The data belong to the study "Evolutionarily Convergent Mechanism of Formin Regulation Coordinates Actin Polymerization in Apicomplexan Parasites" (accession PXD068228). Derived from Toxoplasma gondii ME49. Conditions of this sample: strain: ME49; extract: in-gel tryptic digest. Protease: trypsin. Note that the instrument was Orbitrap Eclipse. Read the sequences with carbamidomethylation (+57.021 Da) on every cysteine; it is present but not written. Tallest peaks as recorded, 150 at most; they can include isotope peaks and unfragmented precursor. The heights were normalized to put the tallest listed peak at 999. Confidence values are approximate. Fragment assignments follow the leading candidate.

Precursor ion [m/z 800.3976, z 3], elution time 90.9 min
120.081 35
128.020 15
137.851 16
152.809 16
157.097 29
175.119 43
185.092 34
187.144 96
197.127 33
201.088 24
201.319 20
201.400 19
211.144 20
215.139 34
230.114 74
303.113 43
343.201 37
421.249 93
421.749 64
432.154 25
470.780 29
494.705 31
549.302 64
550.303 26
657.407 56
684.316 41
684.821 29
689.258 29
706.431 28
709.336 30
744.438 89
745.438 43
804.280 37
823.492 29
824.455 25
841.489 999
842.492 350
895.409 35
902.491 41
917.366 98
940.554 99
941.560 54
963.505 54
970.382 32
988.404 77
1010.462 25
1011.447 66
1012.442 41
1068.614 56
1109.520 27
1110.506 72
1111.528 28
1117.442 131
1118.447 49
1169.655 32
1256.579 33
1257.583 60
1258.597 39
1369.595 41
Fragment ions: 841.489: y9; 842.492: y9 M+1; 1117.442: b10; 940.554: y10; 917.366: b8; 421.249: y9 2+; 744.438: y8; 988.404: b9; 230.114: internal TQ; 421.749: y9 2+ M+1; 1068.614: y11; 657.407: y7; 941.560: y10 M+1; 1118.447: b10 M+1; 303.113: b3; 175.119: y1; 745.438: y8 M+1; 804.280: b7; 185.092: internal PS; 197.127: internal VP; 970.382: b9-H2O; 1169.655: y12; 470.780: y10 2+; 689.258: b6; 823.492: y9-H2O; 157.097: internal PS-CO; 432.154: b4; 824.455: y9-NH3; 201.088: internal AE
Sequence: AACEQEDLAELTQVPSGGAALLR (prob. 99%)
Precursor error: -3.7 ppm; Matched intensity: 71%; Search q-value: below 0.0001; From protein: Uncharacterized protein (TGME49_252340, S8FDU5); Taxon: Toxoplasma gondii; Residues whose order the peaks leave open: A1-C3, Q5-E6, G17-L22
Apparently also in the isolation window: TIQFVDWCPTGFK, charge 2, m/z 799.89; its peaks: 215.139: b2; 549.302: y5; 709.336: y6; 895.409: y7; 1256.579: y10